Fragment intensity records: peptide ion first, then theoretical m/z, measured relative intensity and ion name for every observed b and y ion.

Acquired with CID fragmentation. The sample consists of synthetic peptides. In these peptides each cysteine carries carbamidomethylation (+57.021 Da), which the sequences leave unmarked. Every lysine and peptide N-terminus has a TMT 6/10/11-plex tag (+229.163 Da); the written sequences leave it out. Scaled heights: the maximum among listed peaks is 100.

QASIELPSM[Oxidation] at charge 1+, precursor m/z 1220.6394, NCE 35
[358.229,2] b1
[429.266,3] b2
[516.298,6] b3
[629.382,10] b4
[758.425,52] b5
[871.509,100] b6
[968.561,3] b7
[1055.593,10] b8

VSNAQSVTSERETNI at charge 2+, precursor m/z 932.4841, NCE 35
[329.239,32] b1
[416.271,15] b2
[530.314,29] b3
[601.351,29] b4
[632.336,53] y5
[694.870,35] b11 2+
[729.409,56] b5
[759.391,44] b12 2+
[761.379,12] y6
[768.368,3] y14 2+
[809.915,32] b13 2+
[816.441,50] b6
[848.411,29] y7
[915.510,65] b7
[949.458,44] y8
[1016.557,38] b8
[1048.527,18] y9
[1103.589,12] b9
[1135.559,50] y10
[1232.632,44] b10
[1263.618,29] y11
[1334.655,26] y12
[1448.698,24] y13
[1517.776,9] b12
[1535.730,100] y14
[1618.823,3] b13

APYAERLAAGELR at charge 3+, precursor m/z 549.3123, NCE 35
[175.119,6] y1
[273.156,3] y5 2+
[288.203,18] y2
[301.207,7] b1
[398.260,1] b2
[443.267,17] y8 2+
[459.256,12] b6 2+
[474.267,5] y4
[507.788,7] y9 2+
[515.798,4] b7 2+
[543.307,3] y10 2+
[561.323,6] b3
[586.835,3] b9 2+
[615.346,10] b10 2+
[616.341,12] y6
[624.838,2] y11 2+
[632.361,7] b4
[673.365,25] y12 2+
[679.867,100] b11 2+
[729.425,10] y7
[736.409,22] b12 2+
[761.403,8] b5

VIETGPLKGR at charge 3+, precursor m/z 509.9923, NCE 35
[175.119,7] y1
[232.140,1] y2
[351.745,3] y4 2+
[400.271,8] y5 2+
[428.782,7] y6 2+
[442.323,20] b2
[479.306,100] y7 2+
[543.827,8] y8 2+
[571.365,34] b3
[589.398,2] y3
[600.369,3] y9 2+
[648.918,15] b8 2+
[672.413,5] b4
[677.429,23] b9 2+
[702.482,2] y4
[729.434,10] b5
[799.535,2] y5
[826.487,1] b6
[856.557,2] y6
[957.604,1] y7